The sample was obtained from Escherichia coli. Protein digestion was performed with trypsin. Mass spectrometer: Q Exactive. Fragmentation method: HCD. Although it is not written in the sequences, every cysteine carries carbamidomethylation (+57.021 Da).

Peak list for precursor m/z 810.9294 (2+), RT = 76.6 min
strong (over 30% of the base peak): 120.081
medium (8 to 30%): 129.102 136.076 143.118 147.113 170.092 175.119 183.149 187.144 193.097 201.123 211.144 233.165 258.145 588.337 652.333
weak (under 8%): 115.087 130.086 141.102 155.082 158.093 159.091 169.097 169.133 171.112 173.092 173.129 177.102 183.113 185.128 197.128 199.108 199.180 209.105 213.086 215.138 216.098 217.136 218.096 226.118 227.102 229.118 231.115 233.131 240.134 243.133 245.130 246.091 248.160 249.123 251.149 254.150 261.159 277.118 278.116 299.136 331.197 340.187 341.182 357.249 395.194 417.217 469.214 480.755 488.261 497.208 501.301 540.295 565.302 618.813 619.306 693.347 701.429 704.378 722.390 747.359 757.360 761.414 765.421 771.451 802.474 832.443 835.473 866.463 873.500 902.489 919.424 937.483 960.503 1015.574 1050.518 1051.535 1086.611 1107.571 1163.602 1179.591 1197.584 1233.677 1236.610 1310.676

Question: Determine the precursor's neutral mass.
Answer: Subtract 1.00728 from the m/z and multiply the result by 2: 1619.844 Da.

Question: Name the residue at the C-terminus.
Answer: Arginine, i.e. R.

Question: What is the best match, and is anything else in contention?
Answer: SQTAFALMGLLAANGR
Match confidence: 0.99

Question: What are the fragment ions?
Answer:
mz,ion
175.119,y(1)
417.217,y(4)
488.261,y(5)
771.451,y(8)
902.489,y(9)
1015.574,y(10)
1086.611,y(11)
1233.677,y(12)
216.098,b(2)
158.093,y(1)-NH3
299.136,b(3)-H2O
120.081,F immonium

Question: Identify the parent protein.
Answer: Oligopeptide transport ATP-binding protein OppD (oppD, P76027), residues 63 to 78.

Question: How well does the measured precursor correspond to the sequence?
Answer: Calculation gives m/z 810.9300, hence an error of -0.7 ppm.

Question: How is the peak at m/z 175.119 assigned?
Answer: That peak, m/z 175.119, is y(1): the last residue (R), charge 1+.

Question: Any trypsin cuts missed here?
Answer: It has none.